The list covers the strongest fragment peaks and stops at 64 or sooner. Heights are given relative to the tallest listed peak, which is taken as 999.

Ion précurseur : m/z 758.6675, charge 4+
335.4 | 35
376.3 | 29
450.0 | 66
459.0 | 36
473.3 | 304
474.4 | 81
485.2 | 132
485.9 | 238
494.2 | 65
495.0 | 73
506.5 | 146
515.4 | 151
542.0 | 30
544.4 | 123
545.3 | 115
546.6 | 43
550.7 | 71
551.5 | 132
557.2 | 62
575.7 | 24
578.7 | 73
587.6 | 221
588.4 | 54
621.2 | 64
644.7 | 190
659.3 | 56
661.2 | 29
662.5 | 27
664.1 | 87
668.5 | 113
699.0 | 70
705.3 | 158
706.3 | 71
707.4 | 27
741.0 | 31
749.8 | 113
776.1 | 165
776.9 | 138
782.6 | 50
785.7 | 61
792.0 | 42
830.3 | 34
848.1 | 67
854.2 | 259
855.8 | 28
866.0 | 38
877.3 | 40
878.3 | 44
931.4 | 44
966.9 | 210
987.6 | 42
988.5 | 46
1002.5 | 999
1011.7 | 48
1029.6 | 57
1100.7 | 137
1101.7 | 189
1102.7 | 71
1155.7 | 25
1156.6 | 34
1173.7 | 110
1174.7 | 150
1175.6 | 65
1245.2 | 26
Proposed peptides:
1. [+229.1629]-TLGAPIPPRPTASGEDAAAPTATDAPK[+229.1629] [90%]
Modified residues: a TMT 6/10/11-plex tag on the N-terminus and a TMT 6/10/11-plex tag on K27 | Formula: C127[13C]8H221N33[15N]2O43 | Calculated mass: 3030.6392 Da | Precursor error: +0.6 ppm | Bonds covered: 7 of 26 | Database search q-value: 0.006 | From protein: WKF domain-containing protein (PAPYR_8947, A0ABQ8U9K5) | Location: 154-180 | Neutral mass: 3030.641 Da | Order taken from the database: T1-I6, P7-A18, P20-T23
Peaks accounted for:
* 1002.5 = b19 2+
* 473.3 = y2
* 966.9 = b18 2+
* 515.4 = y8 2+
* 1100.7 = y9
* 544.4 = y3
* 474.4 = y2 isotope
* 1029.6 = y8
* 659.3 = y4
* 782.6 = b6
* 1011.7 = y8-H2O
* 376.3 = y1

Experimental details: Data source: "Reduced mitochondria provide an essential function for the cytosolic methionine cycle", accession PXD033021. Sample: Paratrimastix pyriformis. Sample conditions: material: cells; tmt channels: differential centrifugation subcellular fractions (LOPIT). The proteins underwent trypsin digestion. The spectra come from Orbitrap Fusion, and fragmentation was by CID. MS2 resolution: low (0.5 m/z tolerance).